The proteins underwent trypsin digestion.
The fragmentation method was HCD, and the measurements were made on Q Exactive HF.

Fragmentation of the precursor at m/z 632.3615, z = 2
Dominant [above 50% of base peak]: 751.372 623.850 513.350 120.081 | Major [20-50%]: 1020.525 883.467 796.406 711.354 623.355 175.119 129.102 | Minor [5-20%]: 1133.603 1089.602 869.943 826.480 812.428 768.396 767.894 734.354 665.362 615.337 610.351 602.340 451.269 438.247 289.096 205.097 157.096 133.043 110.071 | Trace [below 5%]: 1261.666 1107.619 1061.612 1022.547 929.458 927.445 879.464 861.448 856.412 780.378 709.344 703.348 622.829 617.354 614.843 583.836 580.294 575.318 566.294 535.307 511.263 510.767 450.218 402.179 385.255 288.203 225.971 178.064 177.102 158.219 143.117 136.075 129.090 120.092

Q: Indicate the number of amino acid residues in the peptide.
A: Peptide length = 11 residues.

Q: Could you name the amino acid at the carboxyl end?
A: R, that is, arginine.

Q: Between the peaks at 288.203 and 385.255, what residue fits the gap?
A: Spacing 97.052 -> proline (P), residue mass 97.053.

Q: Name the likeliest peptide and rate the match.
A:
  PPSRPTDKPLR, 99%

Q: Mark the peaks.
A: 175.119 [y1], 177.102 [b2-H2O], 288.203 [y2], 385.255 [y3], 438.247 [b4], 513.350 [y4], 575.318 [y10-NH3^2], 583.836 [y10^2], 623.355 [p-H2O^2], 623.850 [p-NH3^2], 734.354 [b7-NH3], 751.372 [b7], 826.480 [y7], 861.448 [b8-H2O], 879.464 [b8], 1061.612 [a10], 1089.602 [b10]

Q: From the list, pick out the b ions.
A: b4, b7, b8 and b10.

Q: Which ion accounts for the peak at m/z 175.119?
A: The signal at m/z 175.119 corresponds to y1, namely the last residue (R), charge 1+.

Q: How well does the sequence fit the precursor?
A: By calculation the m/z is 632.3620, which means an error of -0.8 ppm.